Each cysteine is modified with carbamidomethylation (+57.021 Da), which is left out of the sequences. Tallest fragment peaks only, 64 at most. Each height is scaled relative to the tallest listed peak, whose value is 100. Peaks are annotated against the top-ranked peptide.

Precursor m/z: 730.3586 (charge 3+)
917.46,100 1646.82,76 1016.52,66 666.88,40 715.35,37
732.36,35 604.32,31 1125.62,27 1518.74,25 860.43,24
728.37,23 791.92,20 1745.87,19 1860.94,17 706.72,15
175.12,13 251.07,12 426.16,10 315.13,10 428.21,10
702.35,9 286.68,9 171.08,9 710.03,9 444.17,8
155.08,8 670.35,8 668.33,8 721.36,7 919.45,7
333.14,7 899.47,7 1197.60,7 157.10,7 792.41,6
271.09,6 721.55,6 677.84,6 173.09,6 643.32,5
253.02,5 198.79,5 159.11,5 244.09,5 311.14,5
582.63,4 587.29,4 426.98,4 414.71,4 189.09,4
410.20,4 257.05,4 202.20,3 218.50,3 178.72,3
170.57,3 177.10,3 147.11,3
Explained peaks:
175.12 y1 +R
286.68 y4++ +RLQ
702.35 y11++
1518.74 y12 +D
1646.82 y13 +K
1745.87 y14 +V
1860.94 y15 +D
444.17 b4
1125.62 y9-CH4SO
311.14 b3-H2O
426.16 b4-H2O
173.09 a2
315.13 internal AQD
Match: EAQDVKDVDQNLM[Oxidation]DRLQR (highly likely, 90%)
PTMs: oxidation on M13; Molecular formula: C88H149N29O34S; Monoisotopic mass: 2188.0542 Da; Precursor mass error: -0.1 ppm; Intensity explained: 28%; Bond coverage: 7 of 17; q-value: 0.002; From protein: Laminin subunit gamma-1 (LAMC1, P11047); Position in protein: 1088-1105

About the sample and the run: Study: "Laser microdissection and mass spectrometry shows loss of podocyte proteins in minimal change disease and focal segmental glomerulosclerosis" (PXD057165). The analysed material came from Homo sapiens. Sample conditions: material: kidney glomeruli (laser-microdissected, FFPE biopsy); clinical group: membranous nephropathy. The proteins underwent trypsin digestion. The spectra were recorded on Q Exactive.